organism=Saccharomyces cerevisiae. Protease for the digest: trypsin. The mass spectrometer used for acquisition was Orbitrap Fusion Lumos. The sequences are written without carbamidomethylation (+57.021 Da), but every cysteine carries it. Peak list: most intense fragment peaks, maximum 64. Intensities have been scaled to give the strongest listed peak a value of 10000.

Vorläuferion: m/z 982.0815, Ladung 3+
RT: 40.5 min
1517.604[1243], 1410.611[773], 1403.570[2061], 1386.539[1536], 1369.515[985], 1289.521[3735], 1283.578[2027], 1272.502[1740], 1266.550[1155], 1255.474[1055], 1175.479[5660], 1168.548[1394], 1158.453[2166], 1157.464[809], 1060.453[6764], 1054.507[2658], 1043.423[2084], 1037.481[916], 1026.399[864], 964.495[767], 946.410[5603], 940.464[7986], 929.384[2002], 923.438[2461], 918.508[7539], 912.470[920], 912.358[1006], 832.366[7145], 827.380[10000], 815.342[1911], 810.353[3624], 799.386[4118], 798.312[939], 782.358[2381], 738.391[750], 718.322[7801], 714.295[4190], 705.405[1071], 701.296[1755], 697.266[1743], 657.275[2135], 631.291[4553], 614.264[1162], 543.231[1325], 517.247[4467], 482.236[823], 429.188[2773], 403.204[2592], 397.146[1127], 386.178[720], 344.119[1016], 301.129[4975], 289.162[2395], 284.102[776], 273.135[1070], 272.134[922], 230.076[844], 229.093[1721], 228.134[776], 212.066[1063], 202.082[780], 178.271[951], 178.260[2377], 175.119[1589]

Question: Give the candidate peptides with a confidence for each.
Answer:
- YHQNNGIINNDGSNNNDNNNSNNNNR (prob. 99%)

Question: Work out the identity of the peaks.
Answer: 175.12: y1, 202.08: SN internal, 228.13: IN internal, 229.09: NN internal, 230.08: ND internal, 272.13: y2-NH3, 273.14: a2, 289.16: y2, 301.13: b2, 344.12: NND internal, 386.18: y3-NH3, 403.20: y3, 429.19: b3, 517.25: y4, 543.23: b4, 614.26: y5-NH3, 631.29: y5, 657.28: b5, 697.27: b6-NH3, 701.30: y6-NH3, 714.30: b6, 718.32: y6, 799.39: a7, 810.35: b7-NH3, 815.34: y7-NH3, 827.38: b7, 832.37: y7, 912.47: a8, 923.44: b8-NH3, 929.38: y8-NH3, 940.46: b8, 946.41: y8, 1037.48: b9-NH3, 1043.42: y9-NH3, 1054.51: b9, 1060.45: y9, 1158.45: y10-NH3, 1168.55: b10, 1175.48: y10, 1266.55: b11-NH3, 1272.50: y11-NH3, 1283.58: b11, 1289.52: y11, 1386.54: y12-NH3, 1403.57: y12, 1410.61: b13-NH3, 1517.60: y13

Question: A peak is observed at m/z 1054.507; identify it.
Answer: m/z 1054.507 is b9: the first 9 residues (YHQNNGIIN), charge 1+.

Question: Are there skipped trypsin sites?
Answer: No missed sites.

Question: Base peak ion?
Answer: You are looking at b7 at m/z 827.380, which corresponds to the first 7 residues (YHQNNGI), charge 1+.

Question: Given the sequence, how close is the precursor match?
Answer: Calculation gives m/z 982.0814, hence an error of +0.1 ppm.